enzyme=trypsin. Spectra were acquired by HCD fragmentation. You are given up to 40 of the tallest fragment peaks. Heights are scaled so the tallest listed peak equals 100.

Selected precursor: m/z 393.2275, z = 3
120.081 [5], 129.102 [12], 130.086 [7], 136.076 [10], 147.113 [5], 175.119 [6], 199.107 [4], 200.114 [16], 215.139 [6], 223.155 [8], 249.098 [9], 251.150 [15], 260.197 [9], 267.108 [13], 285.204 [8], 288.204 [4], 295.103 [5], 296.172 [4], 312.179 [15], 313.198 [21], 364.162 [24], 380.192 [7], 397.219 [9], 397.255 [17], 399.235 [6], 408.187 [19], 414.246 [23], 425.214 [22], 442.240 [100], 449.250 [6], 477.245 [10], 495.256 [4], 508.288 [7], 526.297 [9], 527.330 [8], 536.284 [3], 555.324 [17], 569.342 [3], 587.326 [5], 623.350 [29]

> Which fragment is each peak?
- 147.113: y1 +K
- 260.197: y2 +L
- 397.255: y3 +H
- 526.297: y4 +E
- 623.350: y5 +P
- 312.179: y5++
- 200.114: b1 +(+43.01)-R
- 313.198: b2 +L
- 442.240: b3 +E
- 555.324: b4 +L
- 129.102: y1-H2O
- 130.086: y1-NH3
- 508.288: y4-H2O
- 296.172: b2-NH3
- 425.214: b3-NH3
- 285.204: a2
- 414.246: a3
- 527.330: a4
- 223.155: internal-HL-CO
- 249.098: internal-EH-H2O
- 251.150: internal-HL
- 267.108: internal-EH
- 364.162: internal-PEH
- 380.192: internal-EHL
- 477.245: internal-LPEH

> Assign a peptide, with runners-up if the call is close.
(+43.01)-RLELPEHLK
Assignment confidence: 0.99